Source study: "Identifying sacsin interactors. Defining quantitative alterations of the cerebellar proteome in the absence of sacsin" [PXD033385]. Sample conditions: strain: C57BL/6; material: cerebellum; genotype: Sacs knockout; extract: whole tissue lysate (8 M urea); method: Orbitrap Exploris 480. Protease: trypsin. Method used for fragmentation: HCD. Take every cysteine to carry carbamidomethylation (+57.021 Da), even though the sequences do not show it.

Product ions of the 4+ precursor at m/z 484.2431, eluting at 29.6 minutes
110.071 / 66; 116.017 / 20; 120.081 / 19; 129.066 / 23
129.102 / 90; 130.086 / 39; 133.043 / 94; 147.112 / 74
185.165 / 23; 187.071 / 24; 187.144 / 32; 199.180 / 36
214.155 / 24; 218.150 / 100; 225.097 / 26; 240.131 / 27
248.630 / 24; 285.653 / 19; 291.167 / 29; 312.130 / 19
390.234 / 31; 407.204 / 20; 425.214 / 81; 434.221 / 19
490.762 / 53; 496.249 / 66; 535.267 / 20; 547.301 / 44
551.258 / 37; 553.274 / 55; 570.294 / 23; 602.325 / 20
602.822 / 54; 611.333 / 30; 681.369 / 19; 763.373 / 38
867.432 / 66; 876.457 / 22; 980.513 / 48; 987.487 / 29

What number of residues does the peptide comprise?
The peptide is 17 residues long.

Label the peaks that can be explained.
147.11	y1
218.15	y2
434.22	y4
867.43	y7
980.51	y8
490.76	y8++
547.30	y9++
611.33	y10++
225.10	b2
312.13	b3
425.21	b4
496.25	b5
248.63	b5++
553.27	b6
129.10	y1-H2O
130.09	y1-NH3
602.33	y10-H2O++
602.82	y10-NH3++
407.20	b4-H2O
535.27	b6-H2O
129.07	int(AG)
187.07	int(DA)
110.07	immonium H
133.04	immonium C(cam)

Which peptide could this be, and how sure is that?
HSSLAGCQIINYRTDAK
Certainty: 0.99

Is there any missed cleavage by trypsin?
The missed-cleavage count is 1, with no cut after R13.

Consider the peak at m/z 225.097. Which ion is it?
The signal at m/z 225.097 corresponds to b2, namely the first 2 residues (HS), charge 1+.

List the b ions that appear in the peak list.
b2, b3, b4, b5 and b6.